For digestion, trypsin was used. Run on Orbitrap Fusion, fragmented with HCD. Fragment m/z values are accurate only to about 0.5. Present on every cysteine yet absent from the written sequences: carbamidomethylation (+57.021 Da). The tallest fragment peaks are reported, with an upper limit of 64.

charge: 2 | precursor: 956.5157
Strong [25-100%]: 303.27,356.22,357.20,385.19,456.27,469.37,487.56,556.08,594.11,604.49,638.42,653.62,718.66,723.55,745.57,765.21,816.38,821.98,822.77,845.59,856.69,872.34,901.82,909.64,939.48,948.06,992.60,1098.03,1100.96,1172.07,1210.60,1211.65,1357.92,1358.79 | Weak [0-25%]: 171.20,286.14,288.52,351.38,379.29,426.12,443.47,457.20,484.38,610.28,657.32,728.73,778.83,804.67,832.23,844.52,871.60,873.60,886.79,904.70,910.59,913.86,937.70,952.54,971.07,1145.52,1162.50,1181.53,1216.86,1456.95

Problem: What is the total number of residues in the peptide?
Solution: Residues: 18.

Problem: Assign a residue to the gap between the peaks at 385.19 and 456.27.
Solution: Here the gap is 71.08, a match for alanine (A) with its residue mass of 71.04.

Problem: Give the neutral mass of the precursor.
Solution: Result 1911.017 Da; calc: (m/z − 1.00728) × 2.

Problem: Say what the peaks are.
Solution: {"171.20": "b2", "286.14": "y2-NH3", "303.27": "y2", "385.19": "b4", "456.27": "b5", "457.20": "b5 isotope", "723.55": "y6", "804.67": "y7-H2O", "821.98": "y15++", "871.60": "y16++", "904.70": "b9", "909.64": "y8", "910.59": "y8 isotope", "1210.60": "y11", "1357.92": "y12", "1456.95": "y13"}

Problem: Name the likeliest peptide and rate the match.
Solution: VAVDAVFDSVSVATTFRK - very strong, 99%